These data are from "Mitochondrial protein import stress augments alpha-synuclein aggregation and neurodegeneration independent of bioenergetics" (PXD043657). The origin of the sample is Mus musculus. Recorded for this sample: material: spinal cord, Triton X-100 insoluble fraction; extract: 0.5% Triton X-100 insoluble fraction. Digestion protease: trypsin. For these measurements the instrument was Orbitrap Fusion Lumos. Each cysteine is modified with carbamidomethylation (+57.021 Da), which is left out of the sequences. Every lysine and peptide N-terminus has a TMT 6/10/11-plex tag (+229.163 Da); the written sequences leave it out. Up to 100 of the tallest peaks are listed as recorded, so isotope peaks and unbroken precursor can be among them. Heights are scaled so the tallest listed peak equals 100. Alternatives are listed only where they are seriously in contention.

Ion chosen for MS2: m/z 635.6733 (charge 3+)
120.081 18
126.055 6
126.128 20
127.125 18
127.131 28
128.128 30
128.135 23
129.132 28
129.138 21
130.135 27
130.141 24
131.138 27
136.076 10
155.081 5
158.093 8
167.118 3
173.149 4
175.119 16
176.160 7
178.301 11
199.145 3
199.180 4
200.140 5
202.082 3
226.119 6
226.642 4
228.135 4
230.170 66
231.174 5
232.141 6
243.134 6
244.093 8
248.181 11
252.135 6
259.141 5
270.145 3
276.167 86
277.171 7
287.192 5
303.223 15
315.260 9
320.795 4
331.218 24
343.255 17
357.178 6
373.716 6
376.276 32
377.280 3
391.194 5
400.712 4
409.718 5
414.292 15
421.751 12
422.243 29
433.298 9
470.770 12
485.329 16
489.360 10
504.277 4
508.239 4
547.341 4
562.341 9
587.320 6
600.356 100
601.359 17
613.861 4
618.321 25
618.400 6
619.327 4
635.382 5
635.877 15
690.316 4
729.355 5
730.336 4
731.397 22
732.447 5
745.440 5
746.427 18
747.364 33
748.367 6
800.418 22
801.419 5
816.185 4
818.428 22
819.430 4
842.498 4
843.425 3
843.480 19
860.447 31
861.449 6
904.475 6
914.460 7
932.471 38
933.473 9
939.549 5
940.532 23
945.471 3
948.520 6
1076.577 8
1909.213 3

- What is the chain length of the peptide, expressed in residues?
  Residues: 15.

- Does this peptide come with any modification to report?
  The answer is no.

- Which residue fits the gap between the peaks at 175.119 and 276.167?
  The spacing comes out at 101.048. That corresponds to threonine (T), residue mass 101.048.

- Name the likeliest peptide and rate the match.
  1. IAADMSNLIENLDTR	99%

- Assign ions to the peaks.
  175.12 → y1
276.17 → y2
391.19 → y3
504.28 → y4
618.32 → y5
747.36 → y6
860.45 → y7
343.26 → b1
414.29 → b2
485.33 → b3
600.36 → b4
731.40 → b5
818.43 → b6
932.47 → b7
158.09 → y1-NH3
259.14 → y2-NH3
729.36 → y6-H2O
730.34 → y6-NH3
843.43 → y7-NH3
800.42 → b6-H2O
914.46 → b7-H2O
315.26 → a1
904.48 → a7
200.14 → NL-CO internal
202.08 → SN internal
228.14 → NL internal
243.13 → IE internal
244.09 → EN internal
357.18 → IEN internal
230.17 → whole tag
126.13 → reporter ion
127.13 → reporter ion
127.13 → reporter ion
128.13 → reporter ion
128.14 → reporter ion
129.13 → reporter ion
129.14 → reporter ion
130.14 → reporter ion
130.14 → reporter ion
131.14 → reporter ion
231.17 → whole tag M+1
277.17 → y2 M+1
601.36 → b4 M+1
619.33 → y5 M+1
748.37 → y6 M+1
801.42 → b6-H2O M+1
819.43 → b6 M+1
861.45 → y7 M+1
933.47 → b7 M+1

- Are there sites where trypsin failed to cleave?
  Zero missed sites.

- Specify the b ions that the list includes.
  b1, b2, b3, b4, b5, b6 and b7.

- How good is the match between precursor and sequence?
  That is an error of +5.5 ppm, since the calculated m/z is 635.6698.

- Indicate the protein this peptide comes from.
  Phospholipase D1 (Pld1, Q9Z280), residues 17 to 31.